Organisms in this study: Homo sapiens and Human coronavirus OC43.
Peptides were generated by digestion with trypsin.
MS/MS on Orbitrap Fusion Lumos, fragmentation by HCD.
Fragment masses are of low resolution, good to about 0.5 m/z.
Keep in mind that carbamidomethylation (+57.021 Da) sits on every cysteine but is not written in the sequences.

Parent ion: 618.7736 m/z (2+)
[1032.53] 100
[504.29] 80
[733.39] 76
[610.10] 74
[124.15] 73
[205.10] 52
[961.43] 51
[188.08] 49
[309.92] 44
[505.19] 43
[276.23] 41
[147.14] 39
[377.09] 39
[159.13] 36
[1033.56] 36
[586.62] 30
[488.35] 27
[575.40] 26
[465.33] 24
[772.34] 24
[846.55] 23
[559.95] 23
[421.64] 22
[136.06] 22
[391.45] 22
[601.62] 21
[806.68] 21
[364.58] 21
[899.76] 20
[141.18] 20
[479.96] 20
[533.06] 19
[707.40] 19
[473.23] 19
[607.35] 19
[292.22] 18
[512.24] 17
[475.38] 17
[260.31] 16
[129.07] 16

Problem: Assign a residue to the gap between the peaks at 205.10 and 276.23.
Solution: The gap equals 71.13 and corresponds to alanine (A), which has a residue mass of 71.04.

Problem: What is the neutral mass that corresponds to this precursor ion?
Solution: Multiplying (m/z − 1.00728) by 2 gives a neutral mass of 1235.533 Da.

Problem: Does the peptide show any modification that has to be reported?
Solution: Yes, the peptide bears oxidation on M2.

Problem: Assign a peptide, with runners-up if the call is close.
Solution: GM[Oxidation]ADIDIQDDK, very high, 99%

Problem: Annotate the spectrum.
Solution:
147.14 y1
377.09 y3
309.92 y5++
733.39 y6
846.55 y7
961.43 y8
1032.53 y9
205.10 b2
276.23 b3
504.29 b5
129.07 y1-H2O
610.10 parent-H2O++
1033.56 y9 isotope

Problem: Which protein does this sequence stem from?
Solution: Rho GTPase-activating protein 21 (ARHGAP21, Q5T5U3, Homo sapiens), residues 1202 to 1212.

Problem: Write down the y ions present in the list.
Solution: y1, y3, y5, y6, y7, y8 and y9.